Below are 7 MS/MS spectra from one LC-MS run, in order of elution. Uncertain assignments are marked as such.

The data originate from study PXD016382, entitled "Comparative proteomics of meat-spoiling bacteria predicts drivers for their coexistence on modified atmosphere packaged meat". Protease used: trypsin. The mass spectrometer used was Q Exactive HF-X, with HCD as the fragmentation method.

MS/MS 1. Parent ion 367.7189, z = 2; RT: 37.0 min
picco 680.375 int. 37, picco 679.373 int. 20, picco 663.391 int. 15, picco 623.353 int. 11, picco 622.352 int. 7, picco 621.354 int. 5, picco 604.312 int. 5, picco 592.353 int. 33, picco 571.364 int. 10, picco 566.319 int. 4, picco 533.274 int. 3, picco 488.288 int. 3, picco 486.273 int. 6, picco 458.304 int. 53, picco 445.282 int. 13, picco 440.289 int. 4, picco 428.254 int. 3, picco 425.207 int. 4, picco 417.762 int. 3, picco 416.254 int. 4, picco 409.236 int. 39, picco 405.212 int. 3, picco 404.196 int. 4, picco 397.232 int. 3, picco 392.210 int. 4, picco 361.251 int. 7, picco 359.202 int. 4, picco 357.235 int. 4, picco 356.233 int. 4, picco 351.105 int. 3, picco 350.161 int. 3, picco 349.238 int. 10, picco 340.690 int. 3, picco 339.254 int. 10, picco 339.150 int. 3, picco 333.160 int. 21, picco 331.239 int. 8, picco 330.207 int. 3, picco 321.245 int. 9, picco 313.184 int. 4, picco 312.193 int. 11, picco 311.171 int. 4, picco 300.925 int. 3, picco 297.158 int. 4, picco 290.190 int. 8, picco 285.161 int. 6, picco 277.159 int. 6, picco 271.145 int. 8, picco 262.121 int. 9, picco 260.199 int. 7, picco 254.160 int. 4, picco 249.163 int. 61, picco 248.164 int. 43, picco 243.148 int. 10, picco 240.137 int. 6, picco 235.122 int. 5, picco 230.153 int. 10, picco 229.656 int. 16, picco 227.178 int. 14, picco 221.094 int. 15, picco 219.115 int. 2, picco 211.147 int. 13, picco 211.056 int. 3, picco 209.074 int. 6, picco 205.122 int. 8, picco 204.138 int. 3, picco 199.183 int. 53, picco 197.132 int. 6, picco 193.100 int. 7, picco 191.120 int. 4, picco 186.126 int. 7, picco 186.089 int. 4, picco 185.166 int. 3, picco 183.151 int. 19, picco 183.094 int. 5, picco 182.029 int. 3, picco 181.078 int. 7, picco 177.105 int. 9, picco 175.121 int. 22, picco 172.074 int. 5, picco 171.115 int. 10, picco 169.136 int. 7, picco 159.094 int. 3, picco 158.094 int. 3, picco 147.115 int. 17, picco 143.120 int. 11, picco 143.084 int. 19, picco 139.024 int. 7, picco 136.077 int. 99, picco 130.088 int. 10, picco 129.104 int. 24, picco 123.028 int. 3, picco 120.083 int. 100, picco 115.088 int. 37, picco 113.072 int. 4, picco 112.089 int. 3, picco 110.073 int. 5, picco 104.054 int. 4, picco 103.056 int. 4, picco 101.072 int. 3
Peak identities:
- y1, 147.115
- y2, 260.199
- y3, 331.239
- y4, 445.282
- y5, 592.353
- y6, 663.391
- b2, 143.084
- b4, 404.196
- y1-H2O, 129.104
- y1-NH3, 130.088
- y4-NH3, 428.254
- a2, 115.088
- parent-NH3++, 359.202
- AFN internal, 333.160
- imm F, 120.083
Best hit: AAFNALK (confidence 90%)
Calculated monoisotopic mass: 733.4123 Da | Stretches of unproven order: none

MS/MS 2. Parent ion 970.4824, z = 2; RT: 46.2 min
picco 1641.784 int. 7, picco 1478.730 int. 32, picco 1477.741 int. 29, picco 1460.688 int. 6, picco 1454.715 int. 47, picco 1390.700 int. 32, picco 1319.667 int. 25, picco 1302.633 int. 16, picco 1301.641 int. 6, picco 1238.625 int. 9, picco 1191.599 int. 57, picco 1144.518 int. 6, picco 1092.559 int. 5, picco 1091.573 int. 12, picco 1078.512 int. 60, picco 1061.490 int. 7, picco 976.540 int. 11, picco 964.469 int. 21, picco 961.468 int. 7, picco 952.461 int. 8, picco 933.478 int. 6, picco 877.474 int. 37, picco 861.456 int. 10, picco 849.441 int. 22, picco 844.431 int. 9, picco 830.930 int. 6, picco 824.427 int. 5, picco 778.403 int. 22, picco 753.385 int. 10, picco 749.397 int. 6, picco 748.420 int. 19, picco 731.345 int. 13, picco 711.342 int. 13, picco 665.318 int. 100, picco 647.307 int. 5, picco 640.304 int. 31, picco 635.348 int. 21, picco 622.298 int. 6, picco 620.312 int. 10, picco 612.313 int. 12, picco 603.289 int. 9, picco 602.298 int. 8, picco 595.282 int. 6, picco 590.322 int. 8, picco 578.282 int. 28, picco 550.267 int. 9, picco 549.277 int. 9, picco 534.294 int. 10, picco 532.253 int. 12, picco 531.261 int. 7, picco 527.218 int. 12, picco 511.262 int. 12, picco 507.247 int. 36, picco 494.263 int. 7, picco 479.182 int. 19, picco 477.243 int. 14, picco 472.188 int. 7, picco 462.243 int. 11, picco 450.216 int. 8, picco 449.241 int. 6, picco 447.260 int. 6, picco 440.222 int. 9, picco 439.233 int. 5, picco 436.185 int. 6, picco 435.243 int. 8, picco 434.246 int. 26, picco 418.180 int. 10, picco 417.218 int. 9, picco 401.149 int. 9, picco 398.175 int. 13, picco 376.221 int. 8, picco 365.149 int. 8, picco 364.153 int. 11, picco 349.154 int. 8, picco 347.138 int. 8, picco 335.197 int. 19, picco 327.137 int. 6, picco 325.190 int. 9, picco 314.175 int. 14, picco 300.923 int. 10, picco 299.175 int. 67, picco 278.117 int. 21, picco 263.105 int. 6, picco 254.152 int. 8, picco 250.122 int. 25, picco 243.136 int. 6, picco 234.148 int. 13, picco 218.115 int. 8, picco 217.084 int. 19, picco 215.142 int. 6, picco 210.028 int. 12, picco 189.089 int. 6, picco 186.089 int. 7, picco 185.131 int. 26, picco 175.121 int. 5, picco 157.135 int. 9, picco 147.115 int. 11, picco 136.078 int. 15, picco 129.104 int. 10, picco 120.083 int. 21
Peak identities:
- y1, 147.115
- y2, 234.148
- y3, 335.197
- y5, 507.247
- y6, 578.282
- y7, 665.318
- y8, 778.403
- y9, 849.441
- y10, 964.469
- y11, 1078.512
- y12, 1191.599
- y13, 1319.667
- y14, 1390.700
- y15, 1477.741
- b2, 185.131
- b3, 299.175
- b4, 462.243
- b5, 549.277
- b6, 620.312
- b8, 861.456
- y1-H2O, 129.104
- y7-H2O, 647.307
- y11-NH3, 1061.490
- y13-H2O, 1301.641
- y13-NH3, 1302.633
- b5-H2O, 531.261
- b6-H2O, 602.298
- b6-NH3, 603.289
- b7-NH3, 731.345
- b8-NH3, 844.431
- a2, 157.135
- a4, 434.246
- parent-NH3++, 961.468
- AN internal, 186.089
- TS internal, 189.089
- DT internal, 217.084
- NY-CO internal, 250.122
- NY internal, 278.117
- NYS-H2O internal, 347.138
- ANY internal, 349.154
- NYS internal, 365.149
- ANYS internal, 436.185
- imm Y, 136.078
Best hit: LANYSAQLNDAISAGDTSK picked at isotope +1 (confidence 99%)
Calculated monoisotopic mass: 1937.9330 Da | Stretches of unproven order: L1-A2, G15-D16

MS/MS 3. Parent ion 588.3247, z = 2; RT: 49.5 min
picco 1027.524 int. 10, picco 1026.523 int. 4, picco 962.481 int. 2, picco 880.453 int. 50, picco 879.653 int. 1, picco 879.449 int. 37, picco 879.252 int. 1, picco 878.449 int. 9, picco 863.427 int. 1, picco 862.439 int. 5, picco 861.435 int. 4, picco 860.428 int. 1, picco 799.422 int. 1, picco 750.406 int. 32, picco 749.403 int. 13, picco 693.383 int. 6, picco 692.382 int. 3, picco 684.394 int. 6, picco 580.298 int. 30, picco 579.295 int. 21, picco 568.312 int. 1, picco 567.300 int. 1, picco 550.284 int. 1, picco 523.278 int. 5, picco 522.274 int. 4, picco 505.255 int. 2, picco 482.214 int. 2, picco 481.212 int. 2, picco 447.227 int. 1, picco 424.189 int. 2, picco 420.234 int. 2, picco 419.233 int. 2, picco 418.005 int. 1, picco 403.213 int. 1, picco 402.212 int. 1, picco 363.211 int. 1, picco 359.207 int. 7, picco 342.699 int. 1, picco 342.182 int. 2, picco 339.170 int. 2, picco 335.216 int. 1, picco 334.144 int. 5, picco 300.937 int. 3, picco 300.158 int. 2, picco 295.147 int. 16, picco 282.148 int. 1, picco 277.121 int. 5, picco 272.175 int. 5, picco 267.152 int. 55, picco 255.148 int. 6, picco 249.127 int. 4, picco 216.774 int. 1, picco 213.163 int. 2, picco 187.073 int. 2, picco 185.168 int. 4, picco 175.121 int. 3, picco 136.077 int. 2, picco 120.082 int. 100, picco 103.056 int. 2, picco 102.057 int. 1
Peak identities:
- y1, 175.121
- y2, 272.175
- y3, 403.213
- y6, 684.394
- y6++, 342.699
- y7, 799.422
- y8, 962.481
- b2, 213.163
- y2-NH3, 255.148
- a2, 185.168
- imm Y, 136.077
Best hit: VLYDPAIMPR picked at isotope +1 (confidence 70%)

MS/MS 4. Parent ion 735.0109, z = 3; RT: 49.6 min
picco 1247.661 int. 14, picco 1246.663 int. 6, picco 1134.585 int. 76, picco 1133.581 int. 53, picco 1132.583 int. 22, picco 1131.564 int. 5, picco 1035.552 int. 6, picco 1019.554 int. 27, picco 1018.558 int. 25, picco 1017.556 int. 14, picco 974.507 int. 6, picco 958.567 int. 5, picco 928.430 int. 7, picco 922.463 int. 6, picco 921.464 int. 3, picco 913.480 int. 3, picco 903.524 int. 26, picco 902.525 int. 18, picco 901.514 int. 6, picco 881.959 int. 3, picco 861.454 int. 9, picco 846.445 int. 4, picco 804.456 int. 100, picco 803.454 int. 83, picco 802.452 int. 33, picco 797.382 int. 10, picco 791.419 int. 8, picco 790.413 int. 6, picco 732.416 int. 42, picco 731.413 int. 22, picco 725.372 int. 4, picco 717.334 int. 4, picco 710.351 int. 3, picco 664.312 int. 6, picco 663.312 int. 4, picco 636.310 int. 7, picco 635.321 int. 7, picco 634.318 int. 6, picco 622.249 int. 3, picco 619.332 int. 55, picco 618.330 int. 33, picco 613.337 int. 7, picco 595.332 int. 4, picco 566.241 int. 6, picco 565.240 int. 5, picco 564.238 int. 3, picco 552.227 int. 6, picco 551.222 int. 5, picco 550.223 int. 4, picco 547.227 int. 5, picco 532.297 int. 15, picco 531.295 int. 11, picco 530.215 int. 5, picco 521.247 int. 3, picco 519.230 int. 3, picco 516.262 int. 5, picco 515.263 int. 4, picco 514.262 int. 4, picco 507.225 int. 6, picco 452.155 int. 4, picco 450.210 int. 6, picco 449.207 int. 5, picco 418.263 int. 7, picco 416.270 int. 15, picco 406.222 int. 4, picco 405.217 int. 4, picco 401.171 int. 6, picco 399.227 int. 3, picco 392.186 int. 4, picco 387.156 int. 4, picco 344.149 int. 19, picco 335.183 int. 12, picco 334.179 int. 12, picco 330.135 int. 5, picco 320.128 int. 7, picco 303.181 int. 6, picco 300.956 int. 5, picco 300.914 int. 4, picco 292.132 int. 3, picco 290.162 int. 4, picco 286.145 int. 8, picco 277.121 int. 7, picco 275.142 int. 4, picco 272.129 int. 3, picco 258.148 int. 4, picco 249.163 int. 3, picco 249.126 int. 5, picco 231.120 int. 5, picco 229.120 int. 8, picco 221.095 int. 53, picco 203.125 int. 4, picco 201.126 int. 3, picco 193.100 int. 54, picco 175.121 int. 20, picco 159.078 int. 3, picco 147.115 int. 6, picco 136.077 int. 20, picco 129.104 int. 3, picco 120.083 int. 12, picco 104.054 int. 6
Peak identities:
- y1, 175.121
- y5, 595.332
- y6, 710.351
- y7, 797.382
- y8, 928.430
- b5, 613.337
- b7++, 406.222
- b9++, 514.262
- b8-H2O, 922.463
- imm M, 104.054
- imm F, 120.083
Best hit: KDQQLPTESDMMSDFSVSR picked at isotope +2 (confidence 55%)

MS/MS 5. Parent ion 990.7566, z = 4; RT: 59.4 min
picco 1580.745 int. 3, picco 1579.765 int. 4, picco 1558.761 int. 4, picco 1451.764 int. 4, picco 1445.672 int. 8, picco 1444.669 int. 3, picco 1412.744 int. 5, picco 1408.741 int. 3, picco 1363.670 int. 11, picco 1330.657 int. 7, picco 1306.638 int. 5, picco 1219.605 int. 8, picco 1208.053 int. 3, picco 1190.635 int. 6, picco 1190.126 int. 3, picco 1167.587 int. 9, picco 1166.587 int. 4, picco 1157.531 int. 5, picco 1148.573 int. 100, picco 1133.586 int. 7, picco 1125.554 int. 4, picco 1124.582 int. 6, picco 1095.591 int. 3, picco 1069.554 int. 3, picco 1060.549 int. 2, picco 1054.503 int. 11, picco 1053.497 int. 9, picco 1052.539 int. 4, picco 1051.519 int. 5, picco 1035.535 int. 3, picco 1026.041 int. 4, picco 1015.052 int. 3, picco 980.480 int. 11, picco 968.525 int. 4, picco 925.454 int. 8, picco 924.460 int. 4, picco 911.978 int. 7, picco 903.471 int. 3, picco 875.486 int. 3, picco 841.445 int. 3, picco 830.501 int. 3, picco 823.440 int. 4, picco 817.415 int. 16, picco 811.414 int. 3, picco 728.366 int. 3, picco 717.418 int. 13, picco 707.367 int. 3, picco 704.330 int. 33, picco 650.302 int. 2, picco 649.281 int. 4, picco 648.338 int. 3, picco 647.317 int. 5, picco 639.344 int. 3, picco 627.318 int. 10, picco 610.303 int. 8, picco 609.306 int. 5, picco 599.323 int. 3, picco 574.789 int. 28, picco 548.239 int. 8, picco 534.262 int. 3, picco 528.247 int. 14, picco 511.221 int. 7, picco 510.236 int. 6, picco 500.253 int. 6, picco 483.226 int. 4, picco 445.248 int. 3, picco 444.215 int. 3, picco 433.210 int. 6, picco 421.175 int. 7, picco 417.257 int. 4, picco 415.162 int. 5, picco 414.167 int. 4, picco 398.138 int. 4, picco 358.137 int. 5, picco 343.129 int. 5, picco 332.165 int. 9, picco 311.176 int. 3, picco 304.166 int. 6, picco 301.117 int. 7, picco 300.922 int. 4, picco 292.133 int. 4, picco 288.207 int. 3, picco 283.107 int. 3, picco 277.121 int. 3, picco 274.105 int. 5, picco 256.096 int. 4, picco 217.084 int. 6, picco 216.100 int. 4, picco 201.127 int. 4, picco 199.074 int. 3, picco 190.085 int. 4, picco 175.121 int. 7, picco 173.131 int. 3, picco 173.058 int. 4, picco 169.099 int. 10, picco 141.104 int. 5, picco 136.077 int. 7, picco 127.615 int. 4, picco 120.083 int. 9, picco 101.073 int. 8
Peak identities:
- y1, 175.121
- y2, 304.166
- y3, 433.210
- y4, 548.239
- y6, 704.330
- y7, 817.415
- y8, 980.480
- y9, 1051.519
- y10, 1148.573
- y10++, 574.789
- y11, 1219.605
- y11++, 610.303
- y12, 1306.638
- y13, 1363.670
- b2, 173.058
- b3, 301.117
- b4, 358.137
- b5, 415.162
- b6, 528.247
- b7, 627.318
- b8, 728.366
- b9, 841.445
- b14, 1412.744
- b18++, 911.978
- b19++, 968.525
- b20++, 1026.041
- b21++, 1069.554
- b22++, 1133.586
- b23++, 1190.126
- b3-H2O, 283.107
- b5-NH3, 398.138
- b6-H2O, 510.236
- b6-NH3, 511.221
- b7-H2O, 609.306
- b9-H2O, 823.440
- b11-NH3, 1053.497
- b18-NH3++, 903.471
- b21-H2O++, 1060.549
- b22-H2O++, 1124.582
- a6, 500.253
- a7, 599.323
- AP-CO internal, 141.104
- AP internal, 169.099
- VT-CO internal, 173.131
- SE-H2O internal, 199.074
- VT internal, 201.127
- SQ internal, 216.100
- SE internal, 217.084
- SEG-H2O internal, 256.096
- SEG internal, 274.105
- PAY internal, 332.165
- TLDN internal, 444.215
- PAYI internal, 445.248
- PIAEID internal, 639.344
- imm Q, 101.073
- imm Y, 136.077
- b11-NH3 isotope, 1054.503
- b23++ isotope, 1190.635
Best hit: DGQGGIVTLDNSVRPIAEIDSQLSEGSAPAYIGVDEER picked at isotope +2 (confidence 99%)
Calculated monoisotopic mass: 3956.9239 Da | Stretches of unproven order: D1-G2, D10-R14, P15-E18, S24-E25, G33-V34

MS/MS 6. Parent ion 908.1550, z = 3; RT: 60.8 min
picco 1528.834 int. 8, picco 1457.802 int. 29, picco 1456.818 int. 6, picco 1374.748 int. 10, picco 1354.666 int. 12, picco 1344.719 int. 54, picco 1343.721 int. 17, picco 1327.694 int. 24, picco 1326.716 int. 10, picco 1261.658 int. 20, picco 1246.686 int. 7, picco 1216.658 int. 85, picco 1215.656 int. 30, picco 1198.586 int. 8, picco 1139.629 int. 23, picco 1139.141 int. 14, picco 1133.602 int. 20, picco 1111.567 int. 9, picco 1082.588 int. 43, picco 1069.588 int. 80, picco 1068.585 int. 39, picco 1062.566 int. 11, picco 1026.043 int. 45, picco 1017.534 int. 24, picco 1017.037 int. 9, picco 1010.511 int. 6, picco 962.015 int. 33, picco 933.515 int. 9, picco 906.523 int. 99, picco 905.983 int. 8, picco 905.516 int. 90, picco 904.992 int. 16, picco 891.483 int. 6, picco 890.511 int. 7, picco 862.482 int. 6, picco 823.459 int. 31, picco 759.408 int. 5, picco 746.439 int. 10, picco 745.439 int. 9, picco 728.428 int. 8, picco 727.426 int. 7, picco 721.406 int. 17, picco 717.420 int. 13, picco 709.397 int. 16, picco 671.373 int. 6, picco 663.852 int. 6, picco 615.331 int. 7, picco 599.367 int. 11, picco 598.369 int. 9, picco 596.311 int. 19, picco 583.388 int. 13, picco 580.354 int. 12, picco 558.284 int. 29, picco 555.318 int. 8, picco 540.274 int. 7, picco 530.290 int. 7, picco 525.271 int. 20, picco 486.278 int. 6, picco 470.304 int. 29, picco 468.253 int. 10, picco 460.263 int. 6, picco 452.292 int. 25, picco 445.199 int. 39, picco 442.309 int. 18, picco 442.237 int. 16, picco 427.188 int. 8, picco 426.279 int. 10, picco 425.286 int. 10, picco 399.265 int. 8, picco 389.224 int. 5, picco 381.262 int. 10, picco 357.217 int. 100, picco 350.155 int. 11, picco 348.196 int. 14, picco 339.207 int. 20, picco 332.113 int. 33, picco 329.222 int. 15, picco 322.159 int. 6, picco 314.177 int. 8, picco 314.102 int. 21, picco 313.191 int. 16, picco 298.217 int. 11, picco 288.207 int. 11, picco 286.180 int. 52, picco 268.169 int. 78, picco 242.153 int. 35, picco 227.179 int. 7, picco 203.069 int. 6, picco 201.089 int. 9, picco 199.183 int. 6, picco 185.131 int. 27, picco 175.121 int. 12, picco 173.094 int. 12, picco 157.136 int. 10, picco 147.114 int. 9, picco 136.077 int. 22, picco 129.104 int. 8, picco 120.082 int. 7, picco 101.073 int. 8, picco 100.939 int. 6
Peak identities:
- y1, 175.121
- y2, 288.207
- y12++, 717.420
- y14++, 823.459
- y15++, 904.992
- y16++, 962.015
- y17++, 1026.043
- y18++, 1082.588
- y19++, 1139.141
- b2, 203.069
- b3, 332.113
- b4, 445.199
- b5, 558.284
- b6, 671.373
- y17-H2O++, 1017.037
- y17-NH3++, 1017.534
- b3-H2O, 314.102
- b4-H2O, 427.188
- b5-H2O, 540.274
- b19-H2O++, 1062.566
- a5, 530.290
- imm Q, 101.073
- imm Y, 136.077
Best hit: DSELLIQNYPDVTSSLLRPYEIR picked at isotope +1 (confidence 99%)
Calculated monoisotopic mass: 2720.4021 Da | Stretches of unproven order: D1-S2, P10-D11, V12-E21

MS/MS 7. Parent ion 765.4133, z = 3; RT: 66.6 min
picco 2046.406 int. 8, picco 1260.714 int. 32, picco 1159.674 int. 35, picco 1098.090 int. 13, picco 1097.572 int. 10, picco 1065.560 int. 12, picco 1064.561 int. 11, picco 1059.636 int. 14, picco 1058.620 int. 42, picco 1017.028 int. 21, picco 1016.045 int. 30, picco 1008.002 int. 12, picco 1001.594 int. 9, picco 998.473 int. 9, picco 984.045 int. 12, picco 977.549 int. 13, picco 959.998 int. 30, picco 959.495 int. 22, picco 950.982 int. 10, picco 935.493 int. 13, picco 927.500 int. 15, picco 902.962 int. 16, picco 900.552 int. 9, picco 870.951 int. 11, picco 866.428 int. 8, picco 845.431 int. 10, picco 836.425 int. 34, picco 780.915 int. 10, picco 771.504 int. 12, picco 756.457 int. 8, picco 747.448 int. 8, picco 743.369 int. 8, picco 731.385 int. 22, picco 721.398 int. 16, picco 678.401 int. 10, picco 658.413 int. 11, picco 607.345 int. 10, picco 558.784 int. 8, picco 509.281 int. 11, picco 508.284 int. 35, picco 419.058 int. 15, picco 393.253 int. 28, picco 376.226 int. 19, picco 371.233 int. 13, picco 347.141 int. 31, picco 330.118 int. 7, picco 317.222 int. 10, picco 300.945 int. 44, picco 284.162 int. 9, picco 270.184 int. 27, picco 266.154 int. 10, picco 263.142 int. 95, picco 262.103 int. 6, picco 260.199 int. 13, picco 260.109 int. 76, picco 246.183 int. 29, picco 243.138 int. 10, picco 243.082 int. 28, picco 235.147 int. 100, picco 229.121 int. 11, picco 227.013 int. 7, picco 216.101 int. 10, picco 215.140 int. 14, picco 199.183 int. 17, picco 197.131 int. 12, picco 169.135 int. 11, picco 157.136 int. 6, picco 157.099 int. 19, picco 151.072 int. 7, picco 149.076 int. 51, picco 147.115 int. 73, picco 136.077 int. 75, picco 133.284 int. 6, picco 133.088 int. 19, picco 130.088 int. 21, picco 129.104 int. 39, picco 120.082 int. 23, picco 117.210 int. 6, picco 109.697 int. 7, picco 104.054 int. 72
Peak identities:
- y1, 147.115
- y2, 260.199
- y9, 977.549
- y10, 1064.561
- y13++, 731.385
- y14++, 780.915
- y15++, 845.431
- y16++, 902.962
- y17++, 959.495
- y18++, 1016.045
- y19++, 1097.572
- b2, 263.142
- b3, 376.226
- b9++, 558.784
- y1-H2O, 129.104
- y1-NH3, 130.088
- y11-H2O, 1159.674
- y15-H2O++, 836.425
- y16-CH4SO++, 870.951
- y17-CH4SO++, 927.500
- y17-NH3++, 950.982
- y18-CH4SO++, 984.045
- b19-NH3++, 1065.560
- a2, 235.147
- ID internal, 229.121
- imm M, 104.054
- imm F, 120.082
- imm Y, 136.077
- y17++ isotope, 959.998
Best hit: VYIIDEVHM[Oxidation]LSNSAFNALLK picked at isotope +1 (confidence 98%)
Calculated monoisotopic mass: 2292.1824 Da | Stretches of unproven order: H8-M9, N12-L18